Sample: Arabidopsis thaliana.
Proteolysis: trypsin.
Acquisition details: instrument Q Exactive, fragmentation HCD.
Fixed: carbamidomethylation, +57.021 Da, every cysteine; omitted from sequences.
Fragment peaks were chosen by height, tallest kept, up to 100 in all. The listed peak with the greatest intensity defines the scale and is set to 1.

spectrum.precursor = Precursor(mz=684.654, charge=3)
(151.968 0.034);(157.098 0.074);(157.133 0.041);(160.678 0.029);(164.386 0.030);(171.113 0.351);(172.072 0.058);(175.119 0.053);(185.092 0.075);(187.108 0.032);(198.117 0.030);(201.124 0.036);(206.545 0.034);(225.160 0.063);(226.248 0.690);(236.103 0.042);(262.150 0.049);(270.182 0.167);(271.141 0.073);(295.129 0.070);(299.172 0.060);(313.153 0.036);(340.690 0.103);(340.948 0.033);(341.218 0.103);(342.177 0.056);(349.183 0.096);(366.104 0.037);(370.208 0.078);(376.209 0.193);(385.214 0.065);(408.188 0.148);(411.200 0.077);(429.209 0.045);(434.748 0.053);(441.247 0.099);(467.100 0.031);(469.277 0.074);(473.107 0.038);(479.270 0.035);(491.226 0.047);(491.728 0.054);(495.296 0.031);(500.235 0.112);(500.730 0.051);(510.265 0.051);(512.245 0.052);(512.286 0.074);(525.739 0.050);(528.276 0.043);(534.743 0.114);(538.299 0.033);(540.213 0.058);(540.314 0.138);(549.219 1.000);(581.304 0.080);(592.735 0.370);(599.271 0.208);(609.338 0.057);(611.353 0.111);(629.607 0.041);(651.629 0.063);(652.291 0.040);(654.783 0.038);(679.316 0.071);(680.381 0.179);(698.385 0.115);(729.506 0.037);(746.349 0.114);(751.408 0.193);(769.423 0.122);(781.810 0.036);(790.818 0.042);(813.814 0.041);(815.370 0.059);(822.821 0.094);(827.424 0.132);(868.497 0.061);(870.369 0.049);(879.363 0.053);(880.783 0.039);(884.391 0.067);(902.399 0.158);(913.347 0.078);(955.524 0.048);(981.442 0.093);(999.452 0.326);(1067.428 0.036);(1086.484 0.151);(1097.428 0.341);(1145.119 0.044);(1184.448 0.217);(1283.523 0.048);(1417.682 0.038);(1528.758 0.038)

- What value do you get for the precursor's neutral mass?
  That works out to 2050.940 Da: (m/z − 1.00728) × 3.

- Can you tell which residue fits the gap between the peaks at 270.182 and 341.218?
  Difference 71.036, in line with alanine (A) (residue mass 71.037).

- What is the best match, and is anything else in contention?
  VAVAGAAASAVSPSS[+79.9663]FSYSSR, probability 0.99

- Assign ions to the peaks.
  175.119	y1+ +R
262.150	y2+ +S
349.183	y3+ +S
512.245	y4+ +Y
599.271	y5+ +S
746.349	y6+ +F
913.347	y7+ +S[+79.9663]
1097.428	y9+ +PS
549.219	y9++
1184.448	y10+ +S
592.735	y10++
1283.523	y11+ +V
651.629	y20+++
171.113	b2+ +VA
270.182	b3+ +V
341.218	b4+ +A
469.277	b6+ +GA
540.314	b7+ +A
611.353	b8+ +A
698.385	b9+ +S
769.423	b10+ +A
868.497	b11+ +V
955.524	b12+ +S
815.370	y7-H3PO4+
408.188	y7-H3PO4++
902.399	y8-H3PO4+
999.452	y9-H3PO4+
500.235	y9-H3PO4++
540.213	y9-H2O++
1086.484	y10-H3PO4+
680.381	b9-H2O+
751.408	b10-H2O+
157.098	SP-CO internal
185.092	SP internal
187.108	VS internal
271.141	AGAA internal
299.172	AVAG internal